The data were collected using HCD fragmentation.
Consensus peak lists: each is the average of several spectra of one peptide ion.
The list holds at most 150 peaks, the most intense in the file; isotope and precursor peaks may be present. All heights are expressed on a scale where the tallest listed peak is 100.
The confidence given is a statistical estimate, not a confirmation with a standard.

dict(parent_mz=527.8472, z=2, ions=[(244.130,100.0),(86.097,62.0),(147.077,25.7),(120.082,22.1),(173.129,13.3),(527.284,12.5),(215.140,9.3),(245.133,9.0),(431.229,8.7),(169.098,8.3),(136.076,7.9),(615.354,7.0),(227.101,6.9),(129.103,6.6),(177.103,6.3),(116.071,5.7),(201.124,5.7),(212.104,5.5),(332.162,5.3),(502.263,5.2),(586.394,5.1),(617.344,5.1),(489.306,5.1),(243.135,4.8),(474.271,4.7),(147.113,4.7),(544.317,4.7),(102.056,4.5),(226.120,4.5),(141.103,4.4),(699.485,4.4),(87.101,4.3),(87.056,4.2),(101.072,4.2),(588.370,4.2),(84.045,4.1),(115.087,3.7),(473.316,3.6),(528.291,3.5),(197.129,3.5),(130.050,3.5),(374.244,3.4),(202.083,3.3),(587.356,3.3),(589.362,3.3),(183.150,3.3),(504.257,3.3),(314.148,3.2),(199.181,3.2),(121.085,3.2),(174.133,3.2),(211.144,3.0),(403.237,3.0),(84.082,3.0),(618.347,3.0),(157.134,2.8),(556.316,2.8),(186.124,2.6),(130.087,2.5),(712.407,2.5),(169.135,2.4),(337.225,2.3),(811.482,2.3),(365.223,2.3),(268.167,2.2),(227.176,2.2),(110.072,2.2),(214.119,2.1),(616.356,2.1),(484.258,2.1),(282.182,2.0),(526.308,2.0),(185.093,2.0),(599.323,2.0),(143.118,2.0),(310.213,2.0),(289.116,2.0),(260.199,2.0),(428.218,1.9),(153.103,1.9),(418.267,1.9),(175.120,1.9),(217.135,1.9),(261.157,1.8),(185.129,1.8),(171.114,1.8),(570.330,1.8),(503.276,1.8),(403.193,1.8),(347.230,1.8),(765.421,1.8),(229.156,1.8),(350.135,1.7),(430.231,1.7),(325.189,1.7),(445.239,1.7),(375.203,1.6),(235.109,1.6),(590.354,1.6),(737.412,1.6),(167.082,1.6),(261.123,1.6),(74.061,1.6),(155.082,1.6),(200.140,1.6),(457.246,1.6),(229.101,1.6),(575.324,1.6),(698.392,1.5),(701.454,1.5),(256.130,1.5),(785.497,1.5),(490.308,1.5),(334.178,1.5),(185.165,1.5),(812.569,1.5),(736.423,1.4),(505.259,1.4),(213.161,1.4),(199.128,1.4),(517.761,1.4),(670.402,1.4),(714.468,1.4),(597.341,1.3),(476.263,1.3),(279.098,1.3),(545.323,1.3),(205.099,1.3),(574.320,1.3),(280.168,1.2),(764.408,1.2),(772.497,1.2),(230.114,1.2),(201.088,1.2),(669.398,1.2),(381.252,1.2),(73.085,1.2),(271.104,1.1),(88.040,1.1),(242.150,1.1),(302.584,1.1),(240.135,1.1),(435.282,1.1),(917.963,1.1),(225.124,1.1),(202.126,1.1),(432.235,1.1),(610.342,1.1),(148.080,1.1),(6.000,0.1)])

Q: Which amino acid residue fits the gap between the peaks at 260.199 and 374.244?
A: Spacing 114.045 -> asparagine (N), residue mass 114.043.

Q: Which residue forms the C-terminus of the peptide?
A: Residue: lysine (K).

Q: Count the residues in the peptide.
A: Length: 9 residues.

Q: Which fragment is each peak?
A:
y1 147.113
y2 260.199
y3 374.244
y4 473.316
y5 586.394
y6 699.485
y7 812.569
b2 243.135
y1-H2O 129.103
y1-NH3 130.087
b2-H2O 225.124
a1 102.056
a2 215.140
immonium E-H2O 84.045
immonium K-NH3 84.082
immonium L/I 86.097
immonium N 87.056
immonium L/I M+1 87.101

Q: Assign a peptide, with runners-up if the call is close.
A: ELLLLVNLK
Estimated probability: 0.99
Alternative assignments: none close

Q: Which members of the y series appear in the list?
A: y1, y2, y3, y4, y5, y6 and y7.

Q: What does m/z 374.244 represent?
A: The peak at m/z 374.244 is y3: the last 3 residues (NLK), charge 1+.